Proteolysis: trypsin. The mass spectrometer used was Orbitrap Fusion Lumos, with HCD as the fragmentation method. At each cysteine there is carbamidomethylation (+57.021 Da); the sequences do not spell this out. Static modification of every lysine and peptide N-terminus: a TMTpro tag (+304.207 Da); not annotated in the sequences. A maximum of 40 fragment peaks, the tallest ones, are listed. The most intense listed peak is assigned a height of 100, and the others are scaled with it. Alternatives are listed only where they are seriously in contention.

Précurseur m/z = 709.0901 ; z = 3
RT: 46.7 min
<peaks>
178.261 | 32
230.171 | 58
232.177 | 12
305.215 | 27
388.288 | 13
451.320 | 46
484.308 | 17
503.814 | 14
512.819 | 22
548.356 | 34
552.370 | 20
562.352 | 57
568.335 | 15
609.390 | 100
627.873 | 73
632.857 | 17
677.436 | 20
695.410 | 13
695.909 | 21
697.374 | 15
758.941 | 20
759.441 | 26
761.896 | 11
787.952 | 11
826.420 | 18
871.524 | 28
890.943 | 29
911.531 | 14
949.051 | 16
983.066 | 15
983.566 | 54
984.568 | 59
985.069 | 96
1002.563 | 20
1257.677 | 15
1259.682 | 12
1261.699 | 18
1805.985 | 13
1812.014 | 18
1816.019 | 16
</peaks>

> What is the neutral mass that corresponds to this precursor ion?
M = (m/z − 1.00728) × 3 = 2124.248 Da.

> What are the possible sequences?
TKEGVMYVGTK
Estimated probability: 99%

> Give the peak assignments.
y1 at 451.32 | y2 at 552.37 | y3 at 609.39 | y5 at 871.52 | y6 at 1002.56 | b3^2 at 484.31 | b4^2 at 512.82 | b5^2 at 562.35 | b6^2 at 627.87 | b8^2 at 758.94 | b4-18^2 at 503.81 | intact tag at 305.22 | b8^2 isotope at 759.44

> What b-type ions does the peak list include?
b3, b4, b5, b6 and b8.

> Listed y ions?
y1, y2, y3, y5 and y6.